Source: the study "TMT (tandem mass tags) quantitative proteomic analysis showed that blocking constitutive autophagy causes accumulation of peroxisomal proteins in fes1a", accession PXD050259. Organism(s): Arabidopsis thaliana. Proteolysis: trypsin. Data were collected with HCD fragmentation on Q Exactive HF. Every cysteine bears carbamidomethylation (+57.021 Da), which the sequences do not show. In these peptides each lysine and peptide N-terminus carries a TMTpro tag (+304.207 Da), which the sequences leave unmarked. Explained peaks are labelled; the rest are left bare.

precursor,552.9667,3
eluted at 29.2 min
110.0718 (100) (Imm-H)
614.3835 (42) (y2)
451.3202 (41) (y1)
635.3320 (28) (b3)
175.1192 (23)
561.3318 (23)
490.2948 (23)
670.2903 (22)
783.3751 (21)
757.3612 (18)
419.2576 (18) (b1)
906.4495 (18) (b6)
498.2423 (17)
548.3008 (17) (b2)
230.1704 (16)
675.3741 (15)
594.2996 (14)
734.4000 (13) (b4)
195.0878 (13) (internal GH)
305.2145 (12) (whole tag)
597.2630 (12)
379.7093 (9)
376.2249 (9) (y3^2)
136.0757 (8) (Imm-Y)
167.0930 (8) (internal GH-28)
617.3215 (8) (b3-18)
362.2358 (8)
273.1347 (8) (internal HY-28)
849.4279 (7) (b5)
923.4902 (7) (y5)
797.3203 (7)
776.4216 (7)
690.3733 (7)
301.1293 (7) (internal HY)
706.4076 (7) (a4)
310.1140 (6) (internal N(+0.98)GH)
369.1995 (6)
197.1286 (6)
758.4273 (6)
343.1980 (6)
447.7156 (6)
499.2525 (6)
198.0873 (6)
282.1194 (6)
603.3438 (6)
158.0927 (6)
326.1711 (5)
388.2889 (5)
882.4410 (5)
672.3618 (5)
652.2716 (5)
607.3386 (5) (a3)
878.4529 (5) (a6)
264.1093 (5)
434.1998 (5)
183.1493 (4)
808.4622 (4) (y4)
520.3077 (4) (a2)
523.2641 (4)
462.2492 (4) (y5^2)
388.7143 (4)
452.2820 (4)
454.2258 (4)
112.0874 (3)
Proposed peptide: NESVN(+0.98)GHYK - 0.99
Elemental formula: C60[13C]14H115N15[15N]4O23
Error: +1.1 ppm
Intensity explained: 52%
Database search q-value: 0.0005
Observed mass: 1655.878 Da